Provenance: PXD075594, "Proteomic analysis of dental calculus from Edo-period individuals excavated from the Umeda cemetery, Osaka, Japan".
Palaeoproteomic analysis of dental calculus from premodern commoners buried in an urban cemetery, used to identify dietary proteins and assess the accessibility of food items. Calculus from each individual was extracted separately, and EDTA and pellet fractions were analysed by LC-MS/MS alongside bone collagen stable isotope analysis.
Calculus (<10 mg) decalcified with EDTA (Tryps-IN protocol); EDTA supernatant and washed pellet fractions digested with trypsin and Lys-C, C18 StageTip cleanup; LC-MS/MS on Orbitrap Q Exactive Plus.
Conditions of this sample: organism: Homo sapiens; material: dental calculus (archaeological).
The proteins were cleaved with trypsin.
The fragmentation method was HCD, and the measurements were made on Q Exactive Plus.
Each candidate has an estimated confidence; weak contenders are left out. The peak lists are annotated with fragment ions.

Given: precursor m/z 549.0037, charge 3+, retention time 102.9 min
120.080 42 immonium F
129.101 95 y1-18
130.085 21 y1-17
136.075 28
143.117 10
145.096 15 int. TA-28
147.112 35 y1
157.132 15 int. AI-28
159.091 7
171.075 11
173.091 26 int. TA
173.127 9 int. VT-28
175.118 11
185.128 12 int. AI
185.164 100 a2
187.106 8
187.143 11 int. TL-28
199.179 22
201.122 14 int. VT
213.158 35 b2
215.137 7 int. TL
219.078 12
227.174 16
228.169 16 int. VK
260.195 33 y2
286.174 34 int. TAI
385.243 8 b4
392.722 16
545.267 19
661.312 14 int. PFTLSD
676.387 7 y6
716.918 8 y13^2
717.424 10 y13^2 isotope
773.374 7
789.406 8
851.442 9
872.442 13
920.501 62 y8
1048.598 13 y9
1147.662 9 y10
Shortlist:
  LVTAIVKPFTLSDIK | very high
Formula: C78H133N17O21
Precursor error: +1.9 ppm
Share of listed intensity explained: 77%
Bonds covered: 8 of 14
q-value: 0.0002
Precursor neutral mass: 1643.989 Da
Order not fixed by the main ion series: L1-V2, T3-A4, P8-F9, T10-D13